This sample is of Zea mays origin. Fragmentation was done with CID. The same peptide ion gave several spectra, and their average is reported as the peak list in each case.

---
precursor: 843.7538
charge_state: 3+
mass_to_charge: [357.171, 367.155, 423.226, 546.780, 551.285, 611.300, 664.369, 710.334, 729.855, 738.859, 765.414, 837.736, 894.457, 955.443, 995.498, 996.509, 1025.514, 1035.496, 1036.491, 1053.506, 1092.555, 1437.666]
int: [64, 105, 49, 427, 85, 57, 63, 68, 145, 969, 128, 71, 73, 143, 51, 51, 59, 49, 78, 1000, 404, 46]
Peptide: VPTINQEDGVPGTEPTETLQTFR (0.90)
Mods: none
Elemental formula: C109H173N29O40
Calculated monoisotopic mass: 2528.2395 Da
Residues whose order the peaks leave open: V1-V10, P11-T13, T21-R23
Ion assignments: {"b10": 1053.506, "y13^2": 738.859, "y9^2": 546.780, "y9": 1092.555, "y13-H2O^2": 729.855, "y6": 765.414, "y4": 551.285, "y7": 894.457, "precursor-H2O^3": 837.736, "y5": 664.369, "a10": 1025.514, "y10^2": 611.300, "y8+i": 996.509, "y8": 995.498, "b10-H2O": 1035.496, "y3": 423.226, "b14": 1437.666}